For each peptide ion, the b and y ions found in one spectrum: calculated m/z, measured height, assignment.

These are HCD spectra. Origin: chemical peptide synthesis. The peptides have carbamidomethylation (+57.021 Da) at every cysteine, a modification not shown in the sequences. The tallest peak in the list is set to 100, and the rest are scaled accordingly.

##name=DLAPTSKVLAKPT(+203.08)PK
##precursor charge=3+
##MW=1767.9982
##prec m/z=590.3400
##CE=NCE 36
        mass      rel_int   annotation
======================================
     147.113          8.0           y1
     229.118        100.0           b2
     244.166         46.0           y2
     300.155         11.0           b3
     397.208          1.0           b4
     645.345          3.0           y4
     735.432          2.0        y12²⁺
     812.451          5.0           b8
     925.535          3.0           b9
     996.572          3.0          b10

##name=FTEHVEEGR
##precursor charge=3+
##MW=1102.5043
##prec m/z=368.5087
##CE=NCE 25
        mass      rel_int   annotation
======================================
     175.119          2.0           y1
     232.140         14.0           y2
     249.123          4.0           b2
     258.116          2.0         b4²⁺
     295.151          1.0         y5²⁺
     361.183         14.0           y3
     363.680         89.0         y6²⁺
     428.201         20.0         y7²⁺
     478.725        100.0         y8²⁺
     490.226         39.0           y4
     515.225          4.0           b4
     589.294         38.0           y5
     726.353         13.0           y6

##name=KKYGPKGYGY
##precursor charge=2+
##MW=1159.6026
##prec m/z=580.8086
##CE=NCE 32
        mass      rel_int   annotation
======================================
     182.081         19.0           y1
     239.103         24.0           y2
     257.197         23.0           b2
     380.229          2.0         b7²⁺
     402.166          3.0           y3
     420.261         13.0           b3
     459.187          2.0           y4
     461.761         16.0         b8²⁺
     477.282          6.0           b4
     490.272         12.0         b9²⁺
     516.761         19.0         y9²⁺
     574.335          7.0           b5
     587.282          6.0           y5
     684.335         30.0           y6
     702.430         16.0           b6
     741.357         50.0           y7
     759.451          7.0           b7
     904.420        100.0           y8
     922.515         12.0           b8
     979.536          7.0           b9
    1032.515         42.0           y9

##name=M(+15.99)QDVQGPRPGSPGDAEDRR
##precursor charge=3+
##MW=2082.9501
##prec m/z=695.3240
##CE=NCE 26
        mass      rel_int   annotation
======================================
     166.114        100.0         y2²⁺
     323.667        100.0         y5²⁺
     847.422         33.3        y16²⁺
     904.935         33.3        y17²⁺

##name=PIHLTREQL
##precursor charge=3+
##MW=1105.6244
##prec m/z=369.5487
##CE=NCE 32
        mass      rel_int   annotation
======================================
     132.102         40.6           y1
     174.605         32.3         b3²⁺
     211.144         13.5           b2
     281.671          5.2         b5²⁺
     348.203        100.0           b3
     359.722         11.5         b6²⁺
     424.243         13.5         b7²⁺
     448.751         21.9         y7²⁺
     461.287          5.2           b4
     488.272         16.7         b8²⁺
     545.304         17.7           y4
     646.352         67.7           y5
     759.436         46.9           y6
     847.478          6.2           b7